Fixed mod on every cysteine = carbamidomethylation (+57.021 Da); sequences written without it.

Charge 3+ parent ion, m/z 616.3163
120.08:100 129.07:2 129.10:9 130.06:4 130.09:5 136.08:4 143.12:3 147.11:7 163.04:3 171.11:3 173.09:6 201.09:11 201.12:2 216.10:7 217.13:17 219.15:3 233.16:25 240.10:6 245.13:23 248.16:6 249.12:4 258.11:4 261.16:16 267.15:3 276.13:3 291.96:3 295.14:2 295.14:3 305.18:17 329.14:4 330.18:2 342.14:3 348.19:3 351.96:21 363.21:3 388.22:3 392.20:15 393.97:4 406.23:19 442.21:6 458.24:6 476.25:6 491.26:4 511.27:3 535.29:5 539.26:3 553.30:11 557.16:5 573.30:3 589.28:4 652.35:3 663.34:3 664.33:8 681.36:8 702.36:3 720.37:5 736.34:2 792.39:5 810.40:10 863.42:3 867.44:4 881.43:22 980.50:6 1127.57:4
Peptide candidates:
* FLSQPFFVAEQFTGTK (near certain)
Modified residues: none; Monoisotopic mass: 1845.9301 Da; Bond coverage: 14 of 15; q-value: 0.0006; Observed mass: 1845.927 Da; Residues whose order the peaks leave open: F1-L2
Annotation:
120.08 Imm-F
129.10 y1-H2O
130.09 y1-NH3
143.12 int(VA-CO)
147.11 y1
171.11 int(VA)
173.09 int(AE-CO)
201.09 int(AE)
201.12 int(LS)
216.10 int(SQ)
217.13 int(PF-CO)
233.16 a2
240.10 int(EQ-H2O)
245.13 int(PF)
248.16 y2
249.12 int(FT)
258.11 int(EQ)
261.16 b2
267.15 int(FF-CO)
276.13 int(QF)
295.14 int(FF)
305.18 y3
329.14 int(AEQ)
330.18 b3-H2O
348.19 b3
388.22 y4-H2O
392.20 int(PFF)
406.23 y4
458.24 b4-H2O
476.25 b4
491.26 int(PFFV)
535.29 y5-H2O
553.30 y5
573.30 b5
663.34 y6-H2O
664.33 y6-NH3
681.36 y6
702.36 b6-H2O
720.37 b6
792.39 y7-H2O
810.40 y7
863.42 y8-H2O
867.44 b7
881.43 y8
980.50 y9
1127.57 y10

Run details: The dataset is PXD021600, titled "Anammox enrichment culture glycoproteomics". The study's record names Candidatus Kuenenia stuttgartensis and Candidatus Brocadia sapporoensis. Proteolytic enzyme: trypsin. Spectra from Q Exactive, fragmentation method HCD.